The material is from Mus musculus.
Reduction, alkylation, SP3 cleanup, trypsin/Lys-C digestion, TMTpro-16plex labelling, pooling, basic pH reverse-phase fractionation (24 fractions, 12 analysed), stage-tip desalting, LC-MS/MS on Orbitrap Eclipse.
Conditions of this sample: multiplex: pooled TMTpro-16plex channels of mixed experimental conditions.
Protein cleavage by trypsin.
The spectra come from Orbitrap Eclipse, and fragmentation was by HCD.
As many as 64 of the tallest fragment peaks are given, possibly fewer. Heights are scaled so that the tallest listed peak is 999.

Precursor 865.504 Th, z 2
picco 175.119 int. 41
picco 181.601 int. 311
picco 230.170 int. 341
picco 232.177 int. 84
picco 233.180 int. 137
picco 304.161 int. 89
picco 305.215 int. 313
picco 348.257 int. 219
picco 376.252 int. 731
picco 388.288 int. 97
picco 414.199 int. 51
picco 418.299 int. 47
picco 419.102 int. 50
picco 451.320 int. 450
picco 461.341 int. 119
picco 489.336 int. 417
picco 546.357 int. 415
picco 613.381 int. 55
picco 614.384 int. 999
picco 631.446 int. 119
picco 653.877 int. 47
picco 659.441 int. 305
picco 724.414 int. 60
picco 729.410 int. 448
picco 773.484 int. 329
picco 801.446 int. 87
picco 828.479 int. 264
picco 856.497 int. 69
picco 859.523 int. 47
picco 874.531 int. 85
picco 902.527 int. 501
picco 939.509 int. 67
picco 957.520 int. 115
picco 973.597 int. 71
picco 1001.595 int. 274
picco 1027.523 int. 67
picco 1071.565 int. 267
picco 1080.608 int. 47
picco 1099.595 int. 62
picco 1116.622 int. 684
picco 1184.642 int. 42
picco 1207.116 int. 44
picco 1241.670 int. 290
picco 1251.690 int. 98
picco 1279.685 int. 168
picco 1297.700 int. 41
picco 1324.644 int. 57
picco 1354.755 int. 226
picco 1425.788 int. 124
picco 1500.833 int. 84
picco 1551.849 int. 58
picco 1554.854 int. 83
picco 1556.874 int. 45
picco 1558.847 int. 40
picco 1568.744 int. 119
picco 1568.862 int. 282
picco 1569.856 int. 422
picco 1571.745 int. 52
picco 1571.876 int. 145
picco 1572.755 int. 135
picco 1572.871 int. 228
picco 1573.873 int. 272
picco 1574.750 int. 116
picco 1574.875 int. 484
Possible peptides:
1. [+304.2071]-ALGLNEVDYK[+304.2071] (confidence 0.99)
Modifications: a TMTpro tag on the N-terminus and a TMTpro tag on K10
Calculated monoisotopic mass: 1728.9907 Da
Bonds covered: 9 of 9
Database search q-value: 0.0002
Protein: Unconventional myosin-VI (Myo6, Q64331)
Location: 741-750
Measured neutral mass: 1728.993 Da
Ions assigned:
picco 175.119 int. 41 [?]
picco 181.601 int. 311 [?]
picco 230.170 int. 341 [?]
picco 232.177 int. 84 [?]
picco 233.180 int. 137 [?]
picco 304.161 int. 89 [?]
picco 305.215 int. 313 [intact tag]
picco 348.257 int. 219 [a1]
picco 376.252 int. 731 [b1]
picco 388.288 int. 97 [?]
picco 414.199 int. 51 [int GLNE]
picco 418.299 int. 47 [?]
picco 419.102 int. 50 [?]
picco 451.320 int. 450 [y1]
picco 461.341 int. 119 [a2]
picco 489.336 int. 417 [b2]
picco 546.357 int. 415 [b3]
picco 613.381 int. 55 [?]
picco 614.384 int. 999 [y2]
picco 631.446 int. 119 [a4]
picco 653.877 int. 47 [?]
picco 659.441 int. 305 [b4]
picco 724.414 int. 60 [?]
picco 729.410 int. 448 [y3]
picco 773.484 int. 329 [b5]
picco 801.446 int. 87 [?]
picco 828.479 int. 264 [y4]
picco 856.497 int. 69 [p-H2O^2]
picco 859.523 int. 47 [?]
picco 874.531 int. 85 [a6]
picco 902.527 int. 501 [b6]
picco 939.509 int. 67 [y5-H2O]
picco 957.520 int. 115 [y5]
picco 973.597 int. 71 [a7]
picco 1001.595 int. 274 [b7]
picco 1027.523 int. 67 [?]
picco 1071.565 int. 267 [y6]
picco 1080.608 int. 47 [?]
picco 1099.595 int. 62 [b8-NH3]
picco 1116.622 int. 684 [b8]
picco 1184.642 int. 42 [y7]
picco 1207.116 int. 44 [?]
picco 1241.670 int. 290 [y8]
picco 1251.690 int. 98 [a9]
picco 1279.685 int. 168 [b9]
picco 1297.700 int. 41 [?]
picco 1324.644 int. 57 [?]
picco 1354.755 int. 226 [y9]
picco 1425.788 int. 124 [?]
picco 1500.833 int. 84 [?]
picco 1551.849 int. 58 [?]
picco 1554.854 int. 83 [?]
picco 1556.874 int. 45 [?]
picco 1558.847 int. 40 [?]
picco 1568.744 int. 119 [?]
picco 1568.862 int. 282 [?]
picco 1569.856 int. 422 [?]
picco 1571.745 int. 52 [?]
picco 1571.876 int. 145 [?]
picco 1572.755 int. 135 [?]
picco 1572.871 int. 228 [?]
picco 1573.873 int. 272 [?]
picco 1574.750 int. 116 [?]
picco 1574.875 int. 484 [?]